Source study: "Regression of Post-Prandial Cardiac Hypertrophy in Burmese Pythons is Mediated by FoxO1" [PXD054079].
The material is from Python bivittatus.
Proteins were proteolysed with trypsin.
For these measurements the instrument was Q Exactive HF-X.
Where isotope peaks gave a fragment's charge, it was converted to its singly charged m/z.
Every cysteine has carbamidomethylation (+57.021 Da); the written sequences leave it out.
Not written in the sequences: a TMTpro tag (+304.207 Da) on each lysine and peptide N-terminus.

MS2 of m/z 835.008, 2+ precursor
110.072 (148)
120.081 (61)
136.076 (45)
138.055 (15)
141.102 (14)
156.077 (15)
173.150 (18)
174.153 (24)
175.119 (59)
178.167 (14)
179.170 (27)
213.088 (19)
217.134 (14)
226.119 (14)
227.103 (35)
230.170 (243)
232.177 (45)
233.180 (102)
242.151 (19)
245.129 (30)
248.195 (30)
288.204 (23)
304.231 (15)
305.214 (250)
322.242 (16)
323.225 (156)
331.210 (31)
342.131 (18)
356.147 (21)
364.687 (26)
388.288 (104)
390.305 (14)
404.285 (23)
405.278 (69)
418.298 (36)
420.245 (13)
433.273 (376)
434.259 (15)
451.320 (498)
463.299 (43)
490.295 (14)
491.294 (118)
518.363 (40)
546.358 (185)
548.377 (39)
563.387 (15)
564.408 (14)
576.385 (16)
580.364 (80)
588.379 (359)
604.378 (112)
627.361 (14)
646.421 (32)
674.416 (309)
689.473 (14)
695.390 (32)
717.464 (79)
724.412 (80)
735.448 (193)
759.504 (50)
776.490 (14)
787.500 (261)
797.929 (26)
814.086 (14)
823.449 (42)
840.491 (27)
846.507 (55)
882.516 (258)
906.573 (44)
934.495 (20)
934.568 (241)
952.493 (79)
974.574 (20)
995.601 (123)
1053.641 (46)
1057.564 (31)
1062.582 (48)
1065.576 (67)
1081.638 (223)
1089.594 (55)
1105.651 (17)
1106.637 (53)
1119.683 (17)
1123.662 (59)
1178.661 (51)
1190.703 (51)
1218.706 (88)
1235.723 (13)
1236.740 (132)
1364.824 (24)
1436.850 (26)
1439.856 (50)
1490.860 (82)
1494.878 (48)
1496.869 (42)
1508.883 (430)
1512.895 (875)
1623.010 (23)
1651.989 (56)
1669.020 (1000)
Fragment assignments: {"H immonium": 110.072, "F immonium": 120.081, "intact tag": 305.214, "a1": 405.278, "b1": 433.273, "y1": 451.320, "a2": 518.363, "b2": 546.358, "y2": 588.379, "a3": 646.421, "b3": 674.416, "y3": 735.448, "a4": 759.504, "b4": 787.500, "y4": 882.516, "a5": 906.573, "b5": 934.568, "y5": 995.601, "a6": 1053.641, "b6": 1081.638, "y6-NH3": 1106.637, "y6": 1123.662, "a7": 1190.703, "b7": 1218.706, "y7": 1236.740, "parent": 1669.020}
Match: QIQIFFHK
Assignment confidence: firm, 99%
Calculated mass: 1668.0008 Da
Bond coverage: 7 of 7
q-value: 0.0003
Protein match: Acyl-coenzyme A thioesterase 1-like (LOC103063836, A0A9F2WIP3)
Location: 440-447